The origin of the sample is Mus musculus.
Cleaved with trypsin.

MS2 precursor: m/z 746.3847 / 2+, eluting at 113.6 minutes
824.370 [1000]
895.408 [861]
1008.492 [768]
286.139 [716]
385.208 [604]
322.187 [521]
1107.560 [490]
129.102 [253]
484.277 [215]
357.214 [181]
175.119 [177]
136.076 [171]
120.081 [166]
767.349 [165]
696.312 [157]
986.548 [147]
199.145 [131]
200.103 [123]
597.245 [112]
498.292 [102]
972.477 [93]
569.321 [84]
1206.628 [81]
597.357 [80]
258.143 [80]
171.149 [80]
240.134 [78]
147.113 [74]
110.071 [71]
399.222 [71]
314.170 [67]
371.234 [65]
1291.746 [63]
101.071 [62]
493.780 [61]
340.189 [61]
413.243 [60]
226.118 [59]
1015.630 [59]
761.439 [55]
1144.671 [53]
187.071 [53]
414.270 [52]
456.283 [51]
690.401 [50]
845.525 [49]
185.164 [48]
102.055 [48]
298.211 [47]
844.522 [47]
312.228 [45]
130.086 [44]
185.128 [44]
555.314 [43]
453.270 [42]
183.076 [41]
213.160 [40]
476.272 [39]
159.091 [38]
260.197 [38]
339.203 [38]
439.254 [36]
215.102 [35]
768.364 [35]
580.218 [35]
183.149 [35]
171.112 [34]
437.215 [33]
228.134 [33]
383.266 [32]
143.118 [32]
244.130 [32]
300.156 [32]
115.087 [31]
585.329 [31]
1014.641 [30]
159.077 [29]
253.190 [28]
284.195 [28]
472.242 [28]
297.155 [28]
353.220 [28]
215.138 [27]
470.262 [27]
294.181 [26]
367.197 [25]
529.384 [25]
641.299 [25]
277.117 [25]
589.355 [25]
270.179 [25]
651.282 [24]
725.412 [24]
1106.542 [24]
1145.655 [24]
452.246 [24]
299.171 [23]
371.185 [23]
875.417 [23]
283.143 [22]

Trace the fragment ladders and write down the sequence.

In neutral form, the 2+ precursor at m/z 746.3847 has a mass of 1490.755 Da.

Reading the y ions from the C-terminus, with water plus a proton (19.018) as the start:
y1 175.119: +156.101 = R
y2 322.187: +147.068 = F
y3 437.215: +115.028 = D
y4 597.245: +160.030 = C(+57.02)
y5 696.312: +99.067 = V
y6 767.349: +71.037 = A
y7 824.370: +57.021 = G
y8 895.408: +71.038 = A
y9 1008.492: +113.084 = L/I
y10 1107.560: +99.068 = V
y11 1206.628: +99.068 = V
From the last y ion to the intact peptide (MH+): 285.13 = a gap consistent with E + R, or V + W

b series | from N-terminus | start H+ (1.007):
b 187.071: +186.064 = a gap consistent with W, or A + D, or E + G
b 286.139: +99.068 = V
b 385.208: +99.069 = V
b 484.277: +99.069 = V
b 597.357: +113.080 = L/I
b 725.412: +128.055 = a gap consistent with Q, or A + G

Sequence with mass gaps: {186.064}VVVLAGAVC[Carbamidomethyl]DFR. L stands for leucine or isoleucine, which have the same mass.

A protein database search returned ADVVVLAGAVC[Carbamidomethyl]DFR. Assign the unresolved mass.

AD accounts for the 186.064 gap (calc. 186.064).
Its calculated mass is 1490.755 Da, and the precursor gives 1490.755.

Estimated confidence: 99%
Ion assignments: 120.081 imm F, 143.118 internal AV-CO, 159.077 a2+, 171.112 internal AV, 171.149 internal VV-CO, 175.119 y1+, 185.128 internal LA, 185.164 internal VL-CO, 187.071 b2+, 199.145 internal VV, 200.103 internal AGA, 213.160 internal VL, 215.102 internal DV, 228.134 internal GAV, 258.143 a3+, 284.195 internal VLA, 286.139 b3+, 298.211 internal VVV, 299.171 internal AGAV, 312.228 internal VVL, 314.170 internal DVV, 322.187 y2+, 357.214 a4+, 367.197 b4-H2O+, 383.266 internal VVLA, 385.208 b4+, 437.215 y3+, 456.283 a5+, 484.277 b5+, 580.218 y4-NH3+, 597.245 y4+, 597.357 b6+, 696.312 y5+, 725.412 b8+, 767.349 y6+, 824.370 y7+, 895.408 y8+, 1008.492 y9+, 1107.560 y10+, 1206.628 y11+